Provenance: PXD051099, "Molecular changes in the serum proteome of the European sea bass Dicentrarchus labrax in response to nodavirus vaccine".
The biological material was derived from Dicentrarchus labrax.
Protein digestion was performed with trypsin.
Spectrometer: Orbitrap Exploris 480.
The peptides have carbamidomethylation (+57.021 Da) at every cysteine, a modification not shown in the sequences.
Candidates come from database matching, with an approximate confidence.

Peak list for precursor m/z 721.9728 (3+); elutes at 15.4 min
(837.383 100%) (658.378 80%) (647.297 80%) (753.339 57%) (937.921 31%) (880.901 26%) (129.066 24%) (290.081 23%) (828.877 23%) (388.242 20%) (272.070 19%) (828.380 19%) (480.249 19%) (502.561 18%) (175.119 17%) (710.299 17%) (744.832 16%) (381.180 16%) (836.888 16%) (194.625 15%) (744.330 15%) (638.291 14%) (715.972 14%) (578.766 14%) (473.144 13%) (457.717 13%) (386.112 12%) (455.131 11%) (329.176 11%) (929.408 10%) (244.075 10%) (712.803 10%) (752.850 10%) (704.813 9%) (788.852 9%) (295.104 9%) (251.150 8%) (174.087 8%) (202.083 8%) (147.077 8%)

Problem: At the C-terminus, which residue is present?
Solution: Arginine (R)

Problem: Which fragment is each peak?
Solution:
y1+	175.119
y3+	388.242
y3++	194.625
y6++	329.176
y8++	457.717
y11++	578.766
y12++	647.297
y13++	704.813
y14++	753.339
y15++	788.852
y16++	837.383
y17++	880.901
y18++	937.921
b2+	290.081
y12-H2O++	638.291
y14-H2O++	744.330
y16-H2O++	828.380
y16-NH3++	828.877
y18-NH3++	929.408
b2-H2O+	272.070
b3-H2O+	386.112
b4-H2O+	473.144
prec-H2O+++	715.972
int. NS-CO	174.087
int. NS	202.083
int. PAPN[Deamidated]	381.180
y14-H2O++ isotope	744.832

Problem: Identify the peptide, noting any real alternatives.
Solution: {"ECNSPAPN[Deamidated]HGGQPCPGDGRR": "almost certain, 99%"}

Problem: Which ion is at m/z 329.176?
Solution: The peak at m/z 329.176 is assigned to y6++, which represents the last 6 residues (PGDGRR), charge 2+.

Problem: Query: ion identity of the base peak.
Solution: The ion observed at m/z 837.383 is y16++. It represents the last 16 residues (PAPNHGGQPCPGDGRR), charge 2+.

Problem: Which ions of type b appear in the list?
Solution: b2.

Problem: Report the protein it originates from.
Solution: Properdin (A0A8P4KNM1), residues 509 to 528 (other genes whose proteins hold it: 1).